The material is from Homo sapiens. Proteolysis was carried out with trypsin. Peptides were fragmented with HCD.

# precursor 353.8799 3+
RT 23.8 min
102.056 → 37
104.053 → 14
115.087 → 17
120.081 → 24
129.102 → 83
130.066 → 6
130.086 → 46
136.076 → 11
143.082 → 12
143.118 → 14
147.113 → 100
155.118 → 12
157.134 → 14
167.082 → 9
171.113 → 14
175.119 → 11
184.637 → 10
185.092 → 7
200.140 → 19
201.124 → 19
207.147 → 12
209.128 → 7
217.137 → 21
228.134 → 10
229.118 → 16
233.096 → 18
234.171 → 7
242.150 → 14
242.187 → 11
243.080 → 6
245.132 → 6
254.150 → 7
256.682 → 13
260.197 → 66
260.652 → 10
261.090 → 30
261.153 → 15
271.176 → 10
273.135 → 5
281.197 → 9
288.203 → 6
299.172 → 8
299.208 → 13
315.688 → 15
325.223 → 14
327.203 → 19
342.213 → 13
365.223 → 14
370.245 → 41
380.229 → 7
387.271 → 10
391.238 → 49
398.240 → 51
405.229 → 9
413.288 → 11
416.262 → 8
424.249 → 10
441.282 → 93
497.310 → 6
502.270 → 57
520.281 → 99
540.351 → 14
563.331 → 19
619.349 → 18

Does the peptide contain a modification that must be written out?
None.

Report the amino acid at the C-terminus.
Lysine [K].

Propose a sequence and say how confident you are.
AKVAAVEMLK, probability 99%

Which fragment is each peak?
147.11 y1+ | 520.28 y4+ | 441.28 b5+ | 129.10 y1-H2O+ | 260.20 y2+ | 502.27 y4-H2O+ | 391.24 y3+ | 130.09 y1-NH3+ | 370.25 b4+ | 102.06 imm E | 261.09 int. EM | 217.14 int. ML-CO | 201.12 int. VE-CO | 200.14 b2+ | 233.10 int. EM-CO | 619.35 y5+ | 115.09 int. AA-CO | 229.12 int. VE | 143.12 int. VA-CO | 171.11 int. VA | 540.35 b6+ | 242.15 int. VAA | 104.05 imm M | 299.21 b3+ | 143.08 int. AA | 242.19 y2-H2O+ | 413.29 a5+ | 281.20 b3-H2O+ | 245.13 int. ML | 243.08 int. EM-H2O

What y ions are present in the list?
y1, y2, y3, y4 and y5.

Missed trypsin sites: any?
1 missed: after K2.

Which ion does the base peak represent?
The peak at m/z 147.113 comes from y1+, that is, the last residue (K), charge 1+.

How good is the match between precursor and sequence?
We calculate m/z 353.8792, so the error is +1.9 ppm.